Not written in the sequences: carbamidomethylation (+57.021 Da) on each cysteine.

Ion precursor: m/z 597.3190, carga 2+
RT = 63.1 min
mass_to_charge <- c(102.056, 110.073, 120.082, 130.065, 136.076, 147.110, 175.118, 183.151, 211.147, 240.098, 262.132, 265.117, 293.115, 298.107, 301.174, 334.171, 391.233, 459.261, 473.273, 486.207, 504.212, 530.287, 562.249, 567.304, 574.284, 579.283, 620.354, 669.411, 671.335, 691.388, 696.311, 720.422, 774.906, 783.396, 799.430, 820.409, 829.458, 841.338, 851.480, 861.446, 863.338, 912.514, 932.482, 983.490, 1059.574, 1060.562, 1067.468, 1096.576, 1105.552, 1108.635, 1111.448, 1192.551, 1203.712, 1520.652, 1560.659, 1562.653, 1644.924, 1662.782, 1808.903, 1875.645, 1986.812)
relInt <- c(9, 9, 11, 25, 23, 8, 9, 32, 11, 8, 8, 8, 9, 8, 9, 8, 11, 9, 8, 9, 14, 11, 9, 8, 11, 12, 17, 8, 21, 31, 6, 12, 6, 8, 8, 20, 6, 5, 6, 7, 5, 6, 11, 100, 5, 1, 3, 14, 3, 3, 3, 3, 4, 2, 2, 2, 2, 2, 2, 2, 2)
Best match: PIYEAFNAIR (firm)
Mods: none
Formula: C56H84N14O15
Calculated monoisotopic mass: 1192.6241 Da
Error: -0.5 ppm
Intensity explained: 45%
Cleavages seen: 5 of 9
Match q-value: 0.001
Measured neutral mass: 1192.623 Da
Residues whose order the peaks leave open: Y3-E4, F6-I9
Matched peaks:
mz,ion
175.118,y1
620.354,y5
691.388,y6
983.490,y8
1096.576,y9
211.147,b2
574.284,b5
183.151,a2
265.117,internal YE-CO
293.115,internal YE
102.056,E immonium
120.082,F immonium
136.076,Y immonium

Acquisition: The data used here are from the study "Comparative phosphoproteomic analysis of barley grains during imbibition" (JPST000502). The study asks how after-ripening, which reduces grain dormancy, changes phosphosignaling in barley embryos during water imbibition. Freshly harvested and after-ripened half-grains were imbibed for 0, 1, 3 and 10 h, and the phosphoproteomes of the dissected embryos were compared. Recorded for this sample: organism: Hordeum vulgare; strain: Golden Promise; material: embryo; extract: phosphopeptide enrichment (HAMMOC, titania). Proteolysis was carried out with trypsin. Acquisition was done on TripleTOF 5600.